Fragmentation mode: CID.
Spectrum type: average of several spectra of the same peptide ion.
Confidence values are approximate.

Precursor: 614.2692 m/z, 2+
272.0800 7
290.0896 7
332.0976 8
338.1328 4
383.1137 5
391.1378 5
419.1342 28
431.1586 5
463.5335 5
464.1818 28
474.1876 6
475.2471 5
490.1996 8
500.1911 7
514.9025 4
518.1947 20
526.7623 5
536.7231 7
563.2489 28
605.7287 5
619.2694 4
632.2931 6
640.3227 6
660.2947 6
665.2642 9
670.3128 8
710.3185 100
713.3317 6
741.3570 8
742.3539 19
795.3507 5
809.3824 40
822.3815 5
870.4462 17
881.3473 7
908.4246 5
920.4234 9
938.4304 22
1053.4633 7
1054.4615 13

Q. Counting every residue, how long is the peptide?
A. Length: 10 residues.

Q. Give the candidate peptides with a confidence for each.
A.
  SSDEVFVC[+57.0215]ER (0.99)

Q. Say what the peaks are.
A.
  272.0800 b3-H2O+
  290.0896 b3+
  332.0976 int SDE
  391.1378 a4+
  419.1342 b4+
  464.1818 y3+
  475.2471 int EVFV
  490.1996 a5+
  500.1911 b5-H2O+
  518.1947 b5+
  563.2489 y4+
  605.7287 parent-NH3++
  665.2642 b6+
  710.3185 y5+
  809.3824 y6+
  920.4234 y7-H2O+
  938.4304 y7+
  1053.4633 y8+

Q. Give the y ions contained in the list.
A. y3, y4, y5, y6, y7 and y8.

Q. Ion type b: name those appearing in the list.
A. b3, b4, b5 and b6.

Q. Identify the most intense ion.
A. m/z 710.3185 represents y5+, namely the last 5 residues (FVCER), charge 1+.

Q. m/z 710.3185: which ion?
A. Peak at m/z 710.3185, assigned y5+: the last 5 residues (FVCER), charge 1+.